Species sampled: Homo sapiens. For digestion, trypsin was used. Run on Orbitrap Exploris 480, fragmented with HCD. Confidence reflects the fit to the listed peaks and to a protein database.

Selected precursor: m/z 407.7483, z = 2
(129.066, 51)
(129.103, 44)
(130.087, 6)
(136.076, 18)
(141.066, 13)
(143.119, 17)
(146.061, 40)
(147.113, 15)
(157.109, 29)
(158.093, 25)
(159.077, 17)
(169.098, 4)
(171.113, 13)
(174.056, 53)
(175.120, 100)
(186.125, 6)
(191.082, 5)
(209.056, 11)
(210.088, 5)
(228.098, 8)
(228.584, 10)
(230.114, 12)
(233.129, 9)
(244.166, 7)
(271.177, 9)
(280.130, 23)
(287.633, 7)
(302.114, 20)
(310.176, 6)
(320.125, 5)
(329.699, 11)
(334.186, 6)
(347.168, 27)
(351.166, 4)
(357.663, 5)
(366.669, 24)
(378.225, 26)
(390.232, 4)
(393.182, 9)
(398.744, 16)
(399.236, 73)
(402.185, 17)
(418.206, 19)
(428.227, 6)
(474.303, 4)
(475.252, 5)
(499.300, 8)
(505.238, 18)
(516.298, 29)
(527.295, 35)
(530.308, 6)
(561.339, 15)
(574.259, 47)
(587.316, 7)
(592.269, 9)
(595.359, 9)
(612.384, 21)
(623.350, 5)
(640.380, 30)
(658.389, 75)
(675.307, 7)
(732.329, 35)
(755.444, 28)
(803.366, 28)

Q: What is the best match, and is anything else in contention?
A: {"RPSSVLR": "near certain"}

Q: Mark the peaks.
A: {"y1-18": 157.109, "y1-17": 158.093, "y1": 175.120, "y2-17": 271.177, "y6^2": 329.699, "p-18^2": 398.744, "p-17^2": 399.236, "b4": 428.227, "y4": 474.303, "a5": 499.300, "b5": 527.295, "y5": 561.339, "a6": 612.384, "b6-17": 623.350, "b6": 640.380, "y6": 658.389}

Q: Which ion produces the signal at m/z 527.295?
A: You are looking at b5 at m/z 527.295, which corresponds to the first 5 residues (RPSSV), charge 1+.